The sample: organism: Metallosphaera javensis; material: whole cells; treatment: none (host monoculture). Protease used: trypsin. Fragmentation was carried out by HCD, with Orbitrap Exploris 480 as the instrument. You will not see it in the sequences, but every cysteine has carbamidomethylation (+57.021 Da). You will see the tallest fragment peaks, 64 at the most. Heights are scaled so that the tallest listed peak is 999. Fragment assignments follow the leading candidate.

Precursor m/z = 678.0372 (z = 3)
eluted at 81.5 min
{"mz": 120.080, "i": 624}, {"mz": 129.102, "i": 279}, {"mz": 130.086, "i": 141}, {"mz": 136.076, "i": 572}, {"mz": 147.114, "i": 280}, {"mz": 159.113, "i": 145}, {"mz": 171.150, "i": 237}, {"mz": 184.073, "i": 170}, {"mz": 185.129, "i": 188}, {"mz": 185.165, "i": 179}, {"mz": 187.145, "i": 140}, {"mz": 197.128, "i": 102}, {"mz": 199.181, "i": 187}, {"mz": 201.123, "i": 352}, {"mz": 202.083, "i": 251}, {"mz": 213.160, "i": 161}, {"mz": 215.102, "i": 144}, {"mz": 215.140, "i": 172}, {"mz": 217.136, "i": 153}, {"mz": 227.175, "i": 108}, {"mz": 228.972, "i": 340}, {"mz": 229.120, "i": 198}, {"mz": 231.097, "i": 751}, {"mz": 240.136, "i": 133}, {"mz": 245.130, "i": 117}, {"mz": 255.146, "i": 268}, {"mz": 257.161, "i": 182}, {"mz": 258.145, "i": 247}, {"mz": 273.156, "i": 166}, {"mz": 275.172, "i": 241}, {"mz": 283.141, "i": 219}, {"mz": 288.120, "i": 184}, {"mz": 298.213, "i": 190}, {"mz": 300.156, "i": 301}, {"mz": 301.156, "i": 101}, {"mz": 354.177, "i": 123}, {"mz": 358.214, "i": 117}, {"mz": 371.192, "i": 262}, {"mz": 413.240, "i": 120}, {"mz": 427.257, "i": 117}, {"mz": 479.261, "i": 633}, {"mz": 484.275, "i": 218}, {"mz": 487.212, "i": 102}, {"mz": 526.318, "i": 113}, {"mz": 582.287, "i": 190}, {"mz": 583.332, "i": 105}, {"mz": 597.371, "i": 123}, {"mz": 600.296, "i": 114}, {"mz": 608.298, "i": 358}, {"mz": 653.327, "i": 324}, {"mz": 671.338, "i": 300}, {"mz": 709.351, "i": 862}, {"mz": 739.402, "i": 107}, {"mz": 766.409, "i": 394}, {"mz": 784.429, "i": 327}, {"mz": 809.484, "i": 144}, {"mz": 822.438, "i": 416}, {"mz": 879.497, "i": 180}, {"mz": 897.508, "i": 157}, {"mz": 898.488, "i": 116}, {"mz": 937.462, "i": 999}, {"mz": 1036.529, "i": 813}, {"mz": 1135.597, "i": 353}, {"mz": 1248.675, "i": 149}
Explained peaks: 147.11 is y1, 275.17 is y2, 479.26 is y4, 240.14 is y4(2+), 608.30 is y5, 709.35 is y6, 822.44 is y7, 937.46 is y8, 1036.53 is y9, 1135.60 is y10, 1248.68 is y11, 202.08 is b3, 301.16 is b4, 487.21 is b6, 600.30 is b7, 671.34 is b8, 784.43 is b9, 897.51 is b10, 129.10 is y1-18, 130.09 is y1-17, 257.16 is y2-18, 258.15 is y2-17, 184.07 is b3-18, 283.14 is b4-18, 354.18 is b5-18, 582.29 is b7-18, 653.33 is b8-18, 766.41 is b9-18, 879.50 is b10-18, 273.16 is a4, 185.13 is internal-IA, 185.17 is internal-LV-28, 187.15 is internal-IT-28, 197.13 is internal-IT-18, 199.18 is internal-IL-28, 201.12 is internal-DI-28, 213.16 is internal-LV, 215.10 is internal-VD, 215.14 is internal-IT, 227.18 is internal-IL, 229.12 is internal-DI, 231.10 is internal-TE, 288.12 is internal-TEG, 298.21 is internal-IAI, 300.16 is internal-ADI, 371.19 is internal-ADIA, 413.24 is internal-DIAI, 427.26 is internal-LVVD, 120.08 is imm F
Best hit: GGSVADIAILVVDITEGFQK [confident]
Precursor mass error: +0.5 ppm
Explained intensity: 83%
Backbone bonds with an ion: 15 of 19
Measured neutral mass: 2031.090 Da
Stretches of unproven order: G1-S3, A5-D6, G17-F18